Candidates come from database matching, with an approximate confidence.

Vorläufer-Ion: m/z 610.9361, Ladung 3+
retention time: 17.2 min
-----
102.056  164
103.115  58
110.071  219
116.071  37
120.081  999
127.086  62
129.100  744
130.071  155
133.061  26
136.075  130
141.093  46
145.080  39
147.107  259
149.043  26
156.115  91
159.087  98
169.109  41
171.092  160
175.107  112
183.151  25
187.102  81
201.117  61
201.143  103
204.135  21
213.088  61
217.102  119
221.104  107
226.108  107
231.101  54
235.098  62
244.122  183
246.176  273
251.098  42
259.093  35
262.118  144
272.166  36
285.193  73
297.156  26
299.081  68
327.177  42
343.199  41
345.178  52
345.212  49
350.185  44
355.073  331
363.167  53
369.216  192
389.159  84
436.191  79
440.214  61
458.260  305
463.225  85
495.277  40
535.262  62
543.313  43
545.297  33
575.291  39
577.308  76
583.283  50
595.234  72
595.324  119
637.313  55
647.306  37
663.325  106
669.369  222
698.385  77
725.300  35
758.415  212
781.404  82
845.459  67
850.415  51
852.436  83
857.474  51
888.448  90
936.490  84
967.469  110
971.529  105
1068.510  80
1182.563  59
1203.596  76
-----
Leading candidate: FNEEENTDAWHPDVK
Probability: 99%
Modified residues: none
Molecular formula: C80H111N21O29
Precursor error: +0.4 ppm
Share of listed intensity explained: 29%
Bond coverage: 8 of 14
Measured neutral mass: 1829.786 Da
Peaks accounted for: 458.260 -> y4, 595.324 -> y5, 781.404 -> y6, 852.436 -> y7, 967.469 -> y8, 1068.510 -> y9, 1182.563 -> y10, 262.118 -> b2, 343.199 -> y3-H2O, 577.308 -> y5-H2O, 647.306 -> y11-H2O^2, 363.167 -> a3, 102.056 -> imm E, 110.071 -> imm H, 120.081 -> imm F

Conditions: Proteins were proteolysed with trypsin.